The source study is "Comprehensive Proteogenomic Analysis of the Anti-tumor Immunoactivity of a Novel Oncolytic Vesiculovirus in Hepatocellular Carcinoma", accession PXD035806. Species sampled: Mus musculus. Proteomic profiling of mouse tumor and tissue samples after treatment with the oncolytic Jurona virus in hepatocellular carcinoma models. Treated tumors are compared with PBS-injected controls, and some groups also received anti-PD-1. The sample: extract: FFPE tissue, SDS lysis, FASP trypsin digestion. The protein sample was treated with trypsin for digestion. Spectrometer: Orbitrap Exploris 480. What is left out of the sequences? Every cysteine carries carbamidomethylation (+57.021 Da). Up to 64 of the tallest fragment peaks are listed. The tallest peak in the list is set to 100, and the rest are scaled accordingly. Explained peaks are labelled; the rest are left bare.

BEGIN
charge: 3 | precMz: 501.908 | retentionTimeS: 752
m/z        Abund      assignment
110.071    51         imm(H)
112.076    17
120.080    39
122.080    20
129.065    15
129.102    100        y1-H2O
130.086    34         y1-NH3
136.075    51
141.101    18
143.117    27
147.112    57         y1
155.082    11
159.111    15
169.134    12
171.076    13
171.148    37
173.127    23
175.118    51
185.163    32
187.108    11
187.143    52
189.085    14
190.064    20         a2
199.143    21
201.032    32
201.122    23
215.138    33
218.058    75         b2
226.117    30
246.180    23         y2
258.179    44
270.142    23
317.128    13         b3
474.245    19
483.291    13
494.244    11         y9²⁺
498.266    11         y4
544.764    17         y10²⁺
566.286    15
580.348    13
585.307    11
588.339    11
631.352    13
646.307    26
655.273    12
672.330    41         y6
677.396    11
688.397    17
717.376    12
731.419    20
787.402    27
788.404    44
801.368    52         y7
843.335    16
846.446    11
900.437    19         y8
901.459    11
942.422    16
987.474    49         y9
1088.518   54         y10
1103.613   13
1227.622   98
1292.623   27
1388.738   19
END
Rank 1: GCVVTSVESSHDVK
Est. probability: 99%
PTMs: only the fixed ones
Formula: C61H102N18O24S
Calculated mass: 1502.7035 Da
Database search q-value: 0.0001
Order not shown by the fragments: G1-C2, H11-D12